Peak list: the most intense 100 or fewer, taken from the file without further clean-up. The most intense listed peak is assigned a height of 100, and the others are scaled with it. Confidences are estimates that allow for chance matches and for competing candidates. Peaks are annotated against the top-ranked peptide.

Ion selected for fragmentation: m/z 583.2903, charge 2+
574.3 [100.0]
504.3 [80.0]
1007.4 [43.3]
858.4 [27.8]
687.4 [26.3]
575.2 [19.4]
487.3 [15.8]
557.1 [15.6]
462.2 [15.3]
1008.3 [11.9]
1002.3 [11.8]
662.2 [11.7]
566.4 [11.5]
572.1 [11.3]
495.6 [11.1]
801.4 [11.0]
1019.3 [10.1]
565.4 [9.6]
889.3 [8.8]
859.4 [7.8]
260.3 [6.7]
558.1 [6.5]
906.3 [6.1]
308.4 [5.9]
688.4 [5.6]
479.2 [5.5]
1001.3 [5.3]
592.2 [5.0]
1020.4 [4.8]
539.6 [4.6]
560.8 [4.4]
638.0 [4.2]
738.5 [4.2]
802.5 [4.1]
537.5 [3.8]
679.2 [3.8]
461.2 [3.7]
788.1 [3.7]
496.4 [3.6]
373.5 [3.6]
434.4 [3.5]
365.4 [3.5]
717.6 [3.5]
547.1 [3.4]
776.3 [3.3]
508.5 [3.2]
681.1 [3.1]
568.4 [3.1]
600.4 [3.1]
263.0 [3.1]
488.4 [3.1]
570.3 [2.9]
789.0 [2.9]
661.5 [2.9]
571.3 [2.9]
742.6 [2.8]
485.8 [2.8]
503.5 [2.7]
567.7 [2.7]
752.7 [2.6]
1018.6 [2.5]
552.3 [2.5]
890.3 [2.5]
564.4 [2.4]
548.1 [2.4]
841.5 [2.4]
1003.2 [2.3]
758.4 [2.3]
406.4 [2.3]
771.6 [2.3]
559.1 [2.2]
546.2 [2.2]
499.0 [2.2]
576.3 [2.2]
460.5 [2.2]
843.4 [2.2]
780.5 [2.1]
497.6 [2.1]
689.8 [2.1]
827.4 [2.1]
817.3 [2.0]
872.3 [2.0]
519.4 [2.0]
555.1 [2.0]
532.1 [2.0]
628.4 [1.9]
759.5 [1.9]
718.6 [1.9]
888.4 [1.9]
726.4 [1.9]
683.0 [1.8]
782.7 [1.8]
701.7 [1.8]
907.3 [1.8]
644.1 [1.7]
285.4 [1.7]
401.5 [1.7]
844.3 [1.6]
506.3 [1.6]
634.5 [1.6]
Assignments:
487.3 → y4
488.4 → y4 isotope
504.3 → y9^2
592.2 → b6
662.2 → b7-NH3
679.2 → b7
687.4 → y6
688.4 → y6 isotope
776.3 → b8-NH3
801.4 → y7
802.5 → y7 isotope
858.4 → y8
859.4 → y8 isotope
888.4 → b9-H2O
889.3 → b9-NH3
890.3 → b9-NH3 isotope
906.3 → b9
907.3 → b9 isotope
1001.3 → b10-H2O
1002.3 → b10-NH3
1003.2 → b10-NH3 isotope
1007.4 → y9
1008.3 → y9 isotope
1019.3 → b10
1020.4 → b10 isotope
Possible sequences:
1. SAC[+45.9877]GNLSNLLK: 99%
PTMs: methylthio (MMTS) blocking on C3 | Molecular formula: C47H84N14O16S2 | Calculated monoisotopic mass: 1164.5631 Da | Precursor mass error: +2.5 ppm | Explained intensity: 45% | Bonds covered: 8 of 10 | Protein: Uncharacterized protein (BEMITA_LOCUS4422, A0A9P0EZ38) | Location: 90-100 | Precursor neutral mass: 1164.566 Da

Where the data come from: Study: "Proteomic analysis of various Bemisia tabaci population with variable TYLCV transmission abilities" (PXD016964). The sample was prepared from Bemisia tabaci. The sample: material: whole adult insects; medium: cotton seedlings. Proteins were subjected to digestion with trypsin. Analysis was carried out on LTQ Orbitrap Velos. The fragment scans are low resolution (about ±0.5 m/z).